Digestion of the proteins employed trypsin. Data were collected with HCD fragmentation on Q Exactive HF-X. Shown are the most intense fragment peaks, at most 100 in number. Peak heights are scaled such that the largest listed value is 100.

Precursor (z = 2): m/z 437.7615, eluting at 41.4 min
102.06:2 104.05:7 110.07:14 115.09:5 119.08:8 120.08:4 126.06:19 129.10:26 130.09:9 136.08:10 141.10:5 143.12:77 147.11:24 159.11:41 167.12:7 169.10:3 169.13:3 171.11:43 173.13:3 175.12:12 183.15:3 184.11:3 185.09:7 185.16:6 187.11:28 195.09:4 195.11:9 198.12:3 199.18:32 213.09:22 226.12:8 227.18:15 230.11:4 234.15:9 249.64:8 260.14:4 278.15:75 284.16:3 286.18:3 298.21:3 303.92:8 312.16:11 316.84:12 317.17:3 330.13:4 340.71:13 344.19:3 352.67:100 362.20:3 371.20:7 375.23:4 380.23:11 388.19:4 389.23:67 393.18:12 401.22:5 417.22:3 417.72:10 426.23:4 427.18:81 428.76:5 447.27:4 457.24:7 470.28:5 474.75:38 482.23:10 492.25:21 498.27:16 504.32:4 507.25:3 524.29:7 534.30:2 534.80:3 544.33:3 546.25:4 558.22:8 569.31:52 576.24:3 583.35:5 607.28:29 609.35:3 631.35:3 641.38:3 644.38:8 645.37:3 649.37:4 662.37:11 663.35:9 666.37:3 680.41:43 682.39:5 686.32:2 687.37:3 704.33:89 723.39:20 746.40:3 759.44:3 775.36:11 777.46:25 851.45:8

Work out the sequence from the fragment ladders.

At charge 2+, a precursor m/z of 437.7615 gives a neutral mass of 873.508 Da.

From a start of water plus a proton (19.018), the y ions read from the C-terminal end:
y1 147.11: +128.09 = K
y2 234.15: +87.04 = S
y3 371.20: +137.05 = H
y4 470.28: +99.08 = V
y5 583.35: +113.07 = L/I
y6 680.41: +97.06 = P
y7 777.46: +97.05 = P
End of the y ladder to MH+: 97.06 = P

From the N-terminus, the b series, with one proton (1.007) as its origin:
b2 195.11: +194.10 = a gap consistent with P + P
b(n) 504.32: +309.21 = an unresolved gap
b(n) 641.38: +137.06 = H
The gap from the last b ion to the whole peptide (MH+, less water) is 215.13, which corresponds to possibly K + S (order not shown)

Result: PPPLVHSK, 873.507 Da (calculated). The masses do not tell L from I, so that choice is not read from the ladders.

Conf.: 99%
Fragment annotation: {"110.07": "immonium H", "129.10": "y1-H2O", "130.09": "y1-NH3", "147.11": "y1", "167.12": "a2", "195.11": "b2", "234.15": "y2", "340.71": "y6++", "371.20": "y3", "380.23": "y7-H2O++", "389.23": "y7++", "428.76": "prec-H2O++", "470.28": "y4", "504.32": "b5", "583.35": "y5", "641.38": "b6", "680.41": "y6", "759.44": "y7-H2O", "777.46": "y7"}